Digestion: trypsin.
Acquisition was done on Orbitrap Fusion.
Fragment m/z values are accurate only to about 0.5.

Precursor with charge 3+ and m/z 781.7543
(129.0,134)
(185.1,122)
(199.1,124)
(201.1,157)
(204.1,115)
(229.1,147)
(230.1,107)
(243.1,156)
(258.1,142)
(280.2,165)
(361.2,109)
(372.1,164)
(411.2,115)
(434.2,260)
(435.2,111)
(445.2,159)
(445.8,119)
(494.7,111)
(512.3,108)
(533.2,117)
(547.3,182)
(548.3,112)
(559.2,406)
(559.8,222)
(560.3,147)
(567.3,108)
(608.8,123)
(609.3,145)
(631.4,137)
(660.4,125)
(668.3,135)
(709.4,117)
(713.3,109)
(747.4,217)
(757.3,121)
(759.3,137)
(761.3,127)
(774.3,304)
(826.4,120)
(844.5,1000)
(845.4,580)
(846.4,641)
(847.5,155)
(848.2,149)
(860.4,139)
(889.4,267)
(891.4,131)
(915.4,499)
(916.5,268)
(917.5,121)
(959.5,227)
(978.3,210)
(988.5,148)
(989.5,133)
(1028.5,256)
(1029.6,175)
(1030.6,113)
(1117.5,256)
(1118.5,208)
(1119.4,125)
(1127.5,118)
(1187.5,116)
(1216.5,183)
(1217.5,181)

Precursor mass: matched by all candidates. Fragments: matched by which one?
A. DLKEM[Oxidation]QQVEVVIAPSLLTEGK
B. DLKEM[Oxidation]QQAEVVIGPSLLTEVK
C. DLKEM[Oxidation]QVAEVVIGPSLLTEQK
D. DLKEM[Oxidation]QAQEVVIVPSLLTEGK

A, which is DLKEM[Oxidation]QQVEVVIAPSLLTEGK. Matched b and y ion counts: 19 for A, 4 for B, 4 for C and 8 for D.

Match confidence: 99%
Assigned peaks:
mz,ion
204.1,y2 +GK
434.2,y4 +TE
547.3,y5 +L
660.4,y6 +L
747.4,y7 +S
844.5,y8 +P
915.4,y9 +A
1028.5,y10 +I
1127.5,y11 +V
229.1,b2 +DL
761.3,b6
889.4,b7 +Q
445.2,b7^2+
988.5,b8 +V
494.7,b8^2+
1117.5,b9 +E
559.2,b9^2+
1216.5,b10 +V
608.8,b10^2+
129.0,y1-H2O
826.4,y8-H2O
201.1,a2
845.4,y8 isotope
916.5,y9 isotope
1029.6,y10 isotope
1118.5,b9 isotope